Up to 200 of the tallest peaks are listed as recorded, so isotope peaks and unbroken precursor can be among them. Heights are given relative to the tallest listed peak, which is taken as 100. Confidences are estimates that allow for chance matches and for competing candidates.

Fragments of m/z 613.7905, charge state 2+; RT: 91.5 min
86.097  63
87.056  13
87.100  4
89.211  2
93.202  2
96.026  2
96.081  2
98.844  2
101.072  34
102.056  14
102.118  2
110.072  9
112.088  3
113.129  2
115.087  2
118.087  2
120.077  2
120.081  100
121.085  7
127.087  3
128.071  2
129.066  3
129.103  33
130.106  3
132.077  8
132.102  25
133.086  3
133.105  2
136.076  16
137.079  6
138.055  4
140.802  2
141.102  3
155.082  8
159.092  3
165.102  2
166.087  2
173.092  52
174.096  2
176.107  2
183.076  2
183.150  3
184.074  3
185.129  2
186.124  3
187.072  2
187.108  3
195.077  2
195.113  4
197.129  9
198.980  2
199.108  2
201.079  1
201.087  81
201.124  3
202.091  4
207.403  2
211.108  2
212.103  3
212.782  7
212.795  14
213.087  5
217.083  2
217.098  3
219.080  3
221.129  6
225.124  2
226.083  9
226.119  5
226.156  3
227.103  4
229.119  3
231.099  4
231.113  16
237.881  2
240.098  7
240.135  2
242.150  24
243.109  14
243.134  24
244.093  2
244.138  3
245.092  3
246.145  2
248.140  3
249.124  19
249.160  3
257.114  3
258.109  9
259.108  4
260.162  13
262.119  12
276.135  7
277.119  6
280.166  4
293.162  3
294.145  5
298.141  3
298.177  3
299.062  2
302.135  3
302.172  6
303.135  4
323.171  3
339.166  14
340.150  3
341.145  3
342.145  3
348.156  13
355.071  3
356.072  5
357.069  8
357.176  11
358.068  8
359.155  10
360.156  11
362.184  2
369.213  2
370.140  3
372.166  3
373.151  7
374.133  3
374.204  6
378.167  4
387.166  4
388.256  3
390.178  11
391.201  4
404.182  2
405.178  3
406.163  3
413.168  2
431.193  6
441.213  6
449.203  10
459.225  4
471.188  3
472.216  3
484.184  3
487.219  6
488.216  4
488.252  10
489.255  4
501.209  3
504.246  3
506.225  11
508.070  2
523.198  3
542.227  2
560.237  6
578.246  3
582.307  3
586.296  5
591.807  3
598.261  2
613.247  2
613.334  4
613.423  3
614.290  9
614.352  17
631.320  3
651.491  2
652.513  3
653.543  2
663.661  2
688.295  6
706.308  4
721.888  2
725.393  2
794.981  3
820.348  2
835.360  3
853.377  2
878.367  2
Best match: AEFTEQFNQL
Conf.: 99%
PTMs: none | Elemental formula: C55H79N13O19 | Mass error: +4.0 ppm | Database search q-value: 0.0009 | Organism: Homo sapiens | Observed mass: 1225.566 Da
Interpreted peaks:
y1 +L: 132.102
y2 +Q: 260.162
y3 +N: 374.204
b2 +AE: 201.087
b3 +F: 348.156
b4 +T: 449.203
b5 +E: 578.246
b6 +Q: 706.308
b7 +F: 853.377
y2-H2O: 242.150
y2-NH3: 243.134
y3-NH3: 357.176
y4-NH3: 504.246
b2-H2O: 183.076
b4-H2O: 431.193
b5-H2O: 560.237
b6-H2O: 688.295
b7-H2O: 835.360
a2: 173.092
internal-TE-H2O: 213.087
internal-FT-CO: 221.129
internal-TE: 231.099
internal-FT-H2O: 231.113
internal-EQ-H2O: 240.098
internal-NQ: 243.109
internal-QF-CO: 248.140
internal-FT: 249.124
internal-EQ: 258.109
internal-EF-H2O: 259.108
internal-FN: 262.119
internal-QF: 276.135
internal-EF: 277.119
internal-TEQ-H2O: 341.145
internal-TEQ: 359.155
internal-EFT-H2O: 360.156
internal-EFT: 378.167
internal-EQF-H2O: 387.166
internal-QFN: 390.178
internal-EQF: 405.178
internal-FTEQ: 506.225
L/I immonium: 86.097
N immonium: 87.056
Q immonium: 101.072
E immonium: 102.056
F immonium: 120.081
L/I immonium M+1: 87.100
F immonium M+1: 121.085
y1 M+1: 133.105
a2 M+1: 174.096
b2 M+1: 202.091
y2-NH3 M+1: 244.138

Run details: Sampled organism(s): Homo sapiens. Recorded for this sample: strain: HAP1; material: cultured cells; extract: HLA class I immunopeptides (W6/32 immunoprecipitation). No protease step here; the peptides were measured undigested. The spectra come from Q Exactive HF, and fragmentation was by HCD.